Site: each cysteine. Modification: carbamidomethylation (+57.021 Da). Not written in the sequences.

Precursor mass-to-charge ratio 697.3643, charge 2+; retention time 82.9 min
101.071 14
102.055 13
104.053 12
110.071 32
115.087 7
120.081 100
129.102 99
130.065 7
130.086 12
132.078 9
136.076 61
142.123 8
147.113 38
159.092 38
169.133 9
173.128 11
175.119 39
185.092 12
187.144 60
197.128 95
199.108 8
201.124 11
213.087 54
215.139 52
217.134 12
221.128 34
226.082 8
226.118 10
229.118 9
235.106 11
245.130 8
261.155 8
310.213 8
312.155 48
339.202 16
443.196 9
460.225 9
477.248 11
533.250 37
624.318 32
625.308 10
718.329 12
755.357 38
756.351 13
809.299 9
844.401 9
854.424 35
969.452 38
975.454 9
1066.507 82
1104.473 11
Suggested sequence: LTLPDVMFQMAK, 99%
PTMs: none
Elemental formula: C63H104N14O17S2
Calculated monoisotopic mass: 1392.7145 Da
Error: -0.3 ppm
Explained intensity: 65%
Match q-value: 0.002
Protein match: Fibronectin type III-like domain-containing protein (DPMN_050007, A0A9D4HLU8)
Residues: 39-50
Order not fixed by the main ion series: L1-T2, Q9-A11
Ions assigned:
101.071 14 immonium Q
102.055 13 unknown
104.053 12 immonium M
110.071 32 unknown
115.087 7 unknown
120.081 100 immonium F
129.102 99 y1-H2O
130.065 7 unknown
130.086 12 y1-NH3
132.078 9 unknown
136.076 61 unknown
142.123 8 unknown
147.113 38 y1
159.092 38 unknown
169.133 9 unknown
173.128 11 unknown
175.119 39 unknown
185.092 12 int PD-CO
187.144 60 a2
197.128 95 b2-H2O
199.108 8 unknown
201.124 11 y2-NH3
213.087 54 int PD
215.139 52 b2
217.134 12 unknown
221.128 34 unknown
226.082 8 unknown
226.118 10 unknown
229.118 9 unknown
235.106 11 unknown
245.130 8 unknown
261.155 8 unknown
310.213 8 b3-H2O
312.155 48 int PDV
339.202 16 unknown
443.196 9 int PDVM
460.225 9 y4-NH3
477.248 11 y4
533.250 37 unknown
624.318 32 y5
625.308 10 unknown
718.329 12 unknown
755.357 38 y6
756.351 13 unknown
809.299 9 unknown
844.401 9 unknown
854.424 35 y7
969.452 38 y8
975.454 9 unknown
1066.507 82 y9
1104.473 11 unknown

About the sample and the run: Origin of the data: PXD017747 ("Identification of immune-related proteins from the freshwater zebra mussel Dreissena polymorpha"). The sample was sourced from Dreissena polymorpha. The protease here was trypsin. The data come from Q Exactive HF.